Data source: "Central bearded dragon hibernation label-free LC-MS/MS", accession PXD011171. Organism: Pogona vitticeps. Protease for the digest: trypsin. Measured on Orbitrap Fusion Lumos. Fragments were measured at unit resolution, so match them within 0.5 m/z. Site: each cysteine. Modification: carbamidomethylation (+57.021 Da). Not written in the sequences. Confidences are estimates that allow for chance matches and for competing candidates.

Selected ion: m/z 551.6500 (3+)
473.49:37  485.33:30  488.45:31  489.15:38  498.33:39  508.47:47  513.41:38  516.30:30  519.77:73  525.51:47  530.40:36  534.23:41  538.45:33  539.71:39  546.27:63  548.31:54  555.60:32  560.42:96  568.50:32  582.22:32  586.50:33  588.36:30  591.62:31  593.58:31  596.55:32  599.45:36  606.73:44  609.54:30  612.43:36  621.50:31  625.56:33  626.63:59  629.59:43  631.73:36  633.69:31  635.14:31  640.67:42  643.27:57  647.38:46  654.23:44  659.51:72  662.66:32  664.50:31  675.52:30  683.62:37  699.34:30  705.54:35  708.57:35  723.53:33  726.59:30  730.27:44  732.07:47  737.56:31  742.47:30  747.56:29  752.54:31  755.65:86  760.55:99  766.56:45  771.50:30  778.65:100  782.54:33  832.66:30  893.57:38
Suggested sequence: PPAEILSGKTVSAQVR
Posterior probability: 99%
Mods: none
Formula: C72H125N21O23
Calculated mass: 1651.9257 Da
Intensity explained: 25%
Neutral mass: 1651.928 Da
Order not shown by the fragments: A3-L6, G8-K9, S12-A13, Q14-R16
Peak labels:
m/z 473.49: y9(2+) or y4
m/z 560.42: y5
m/z 621.50: b6
m/z 626.63: b13(2+)
m/z 659.51: y6
m/z 708.57: b7
m/z 730.27: y14(2+)
m/z 742.47: y7-18
m/z 747.56: b8-18
m/z 760.55: y7
m/z 778.65: y15(2+)
m/z 893.57: b9